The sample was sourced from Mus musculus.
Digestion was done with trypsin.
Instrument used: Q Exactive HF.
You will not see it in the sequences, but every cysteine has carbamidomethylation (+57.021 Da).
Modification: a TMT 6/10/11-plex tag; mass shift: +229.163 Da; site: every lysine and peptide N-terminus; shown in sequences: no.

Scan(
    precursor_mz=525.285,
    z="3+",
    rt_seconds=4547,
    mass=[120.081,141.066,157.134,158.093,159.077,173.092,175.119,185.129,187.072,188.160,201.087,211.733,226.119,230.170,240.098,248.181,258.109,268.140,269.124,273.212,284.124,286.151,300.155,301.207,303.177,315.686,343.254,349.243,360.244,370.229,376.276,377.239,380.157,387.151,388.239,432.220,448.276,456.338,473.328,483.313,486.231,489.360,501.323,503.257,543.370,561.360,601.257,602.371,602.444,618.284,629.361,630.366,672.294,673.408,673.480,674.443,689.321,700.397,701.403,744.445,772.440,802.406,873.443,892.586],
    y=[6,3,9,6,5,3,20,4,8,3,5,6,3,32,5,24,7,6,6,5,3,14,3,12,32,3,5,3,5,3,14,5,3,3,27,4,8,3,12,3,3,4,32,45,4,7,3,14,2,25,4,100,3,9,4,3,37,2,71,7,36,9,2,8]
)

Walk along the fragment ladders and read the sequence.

For the precursor at m/z 525.285 in charge state 3+, the neutral mass is 1572.833 Da.

y ladder, starting at 19.018 for water plus a proton, read from the C-terminus:
y1 175.119: +156.101 = R
y2 303.177: +128.058 = Q
y3 432.220: +129.043 = E
y4 503.257: +71.037 = A
y5 618.284: +115.027 = D
y6 689.321: +71.037 = A
y7 802.406: +113.085 = L/I
y8 873.443: +71.037 = A
Step from the final y ion to the whole peptide (MH+): 700.40 = unidentified residues

Reading from the N-terminal end, the b series starts at a proton (1.007):
b1 301.207: +300.200 = A with the terminal +229.16
b2 388.239: +87.032 = S
b3 501.323: +113.084 = L/I
b4 630.366: +129.043 = E
b5 701.403: +71.037 = A
b6 772.440: +71.037 = A

The peptide comes out as ASLEAAIADAEQR, calculated mass 1572.831 Da. Note that the steps do not separate L from I.

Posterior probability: 0.99
Peak identities: int. AI-CO 157.134, y1-NH3 158.093, int. AD-CO 159.077, int. EA-CO 173.092, y1 175.119, int. AI 185.129, int. AD 187.072, int. EA 201.087, whole tag 230.170, int. EQ-H2O 240.098, int. EQ 258.109, a1 273.212, y2-NH3 286.151, int. IAD 300.155, b1 301.207, y2 303.177, a2 360.244, b2-H2O 370.229, int. ADAE 387.151, b2 388.239, y3 432.220, a3 473.328, b3-H2O 483.313, y4-NH3 486.231, b3 501.323, y4 503.257, y5-NH3 601.257, a4 602.371, y5 618.284, b4 630.366, y6-NH3 672.294, a5 673.408, y6 689.321, b5 701.403, a6 744.445, b6 772.440, y7 802.406, y8 873.443